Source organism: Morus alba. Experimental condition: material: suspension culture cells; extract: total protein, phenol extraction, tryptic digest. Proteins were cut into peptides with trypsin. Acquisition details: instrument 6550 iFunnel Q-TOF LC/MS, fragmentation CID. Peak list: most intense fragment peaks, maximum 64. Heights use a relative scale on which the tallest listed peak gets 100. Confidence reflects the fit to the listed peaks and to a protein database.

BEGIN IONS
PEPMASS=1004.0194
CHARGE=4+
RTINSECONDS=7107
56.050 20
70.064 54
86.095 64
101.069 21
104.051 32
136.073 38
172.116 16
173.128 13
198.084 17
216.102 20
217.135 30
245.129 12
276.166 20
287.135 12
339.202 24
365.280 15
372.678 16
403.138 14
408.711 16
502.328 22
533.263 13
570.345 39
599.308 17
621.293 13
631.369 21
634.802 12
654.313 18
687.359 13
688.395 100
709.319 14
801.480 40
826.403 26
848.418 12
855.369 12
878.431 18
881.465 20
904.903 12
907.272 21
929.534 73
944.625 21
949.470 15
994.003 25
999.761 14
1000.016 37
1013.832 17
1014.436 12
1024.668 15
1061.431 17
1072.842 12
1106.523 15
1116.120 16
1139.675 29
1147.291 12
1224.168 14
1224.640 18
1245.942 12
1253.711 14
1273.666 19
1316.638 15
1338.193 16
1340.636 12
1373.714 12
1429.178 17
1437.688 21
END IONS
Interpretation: MIGSGLQGVDFYAINTDAQALVHSAAENPLQIGELLTR 90%
Modified residues: none | Monoisotopic mass: 4012.0364 Da | Cleavages seen: 12 of 37 | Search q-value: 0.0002 | From protein: Cell division protein FtsZ-1-like protein (L484_014029, W9RBJ2) | Precursor neutral mass: 4012.048 Da
Peak annotations: {"688.395": "y6", "929.534": "y8", "86.095": "imm(L/I)", "70.064": "imm(P)", "801.480": "y7", "570.345": "y10(2+)", "1000.016": "prec-17(4+) iso1", "104.051": "imm(M)", "217.135": "a2", "1139.675": "y10", "826.403": "b9-17", "339.202": "internal-PLQ", "502.328": "y4", "1437.688": "b28(2+)", "101.069": "imm(Q)", "631.369": "y5", "276.166": "y2", "1429.178": "b28-17(2+)", "1116.120": "y21(2+)", "1253.711": "y11", "999.761": "prec-17(4+)", "1224.168": "y23(2+)", "687.359": "b7", "245.129": "b2"}